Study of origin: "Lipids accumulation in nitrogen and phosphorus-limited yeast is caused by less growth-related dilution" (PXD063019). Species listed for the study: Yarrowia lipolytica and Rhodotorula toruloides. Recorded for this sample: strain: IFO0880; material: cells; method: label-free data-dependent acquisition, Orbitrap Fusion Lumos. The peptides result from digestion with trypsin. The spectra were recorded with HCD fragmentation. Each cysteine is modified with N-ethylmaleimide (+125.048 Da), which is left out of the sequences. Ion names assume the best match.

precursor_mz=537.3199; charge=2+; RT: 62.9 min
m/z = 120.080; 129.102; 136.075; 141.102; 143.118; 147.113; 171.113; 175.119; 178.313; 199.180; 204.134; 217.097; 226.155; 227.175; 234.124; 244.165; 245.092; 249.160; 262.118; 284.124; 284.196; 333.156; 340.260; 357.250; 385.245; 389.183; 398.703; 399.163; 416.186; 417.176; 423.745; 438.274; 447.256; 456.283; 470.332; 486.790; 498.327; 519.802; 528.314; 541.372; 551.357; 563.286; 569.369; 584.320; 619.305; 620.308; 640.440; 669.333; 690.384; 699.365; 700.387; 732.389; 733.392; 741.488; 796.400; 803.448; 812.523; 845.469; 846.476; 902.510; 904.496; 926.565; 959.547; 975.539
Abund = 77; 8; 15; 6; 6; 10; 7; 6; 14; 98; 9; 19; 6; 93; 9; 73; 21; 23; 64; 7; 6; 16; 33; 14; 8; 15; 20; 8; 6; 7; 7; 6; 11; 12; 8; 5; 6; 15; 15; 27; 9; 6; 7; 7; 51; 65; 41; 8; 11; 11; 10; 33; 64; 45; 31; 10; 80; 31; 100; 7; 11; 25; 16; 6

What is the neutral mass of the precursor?
The expression (m/z − 1.00728) × 2 evaluates to 1072.625 Da.

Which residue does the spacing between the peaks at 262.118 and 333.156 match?
The spacing of 71.038 matches alanine (A), whose residue mass is 71.037.

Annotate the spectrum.
147.113 (y1+ +K), 244.165 (y2+ +P), 357.250 (y3+ +I), 470.332 (y4+ +L), 541.372 (y5+ +A), 640.440 (y6+ +V), 741.488 (y7+ +T), 812.523 (y8+ +A), 926.565 (y9+ +N), 262.118 (b2+ +FN), 333.156 (b3+ +A), 129.102 (y1-H2O+), 226.155 (y2-H2O+), 245.092 (b2-NH3+), 417.176 (b4-NH3+), 234.124 (a2+), 528.314 (parent-H2O++), 284.196 (internal VAL), 385.245 (internal TVAL), 120.080 (immonium F)

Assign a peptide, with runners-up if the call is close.
FNATVALIPK, 99%

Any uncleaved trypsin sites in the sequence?
No, none.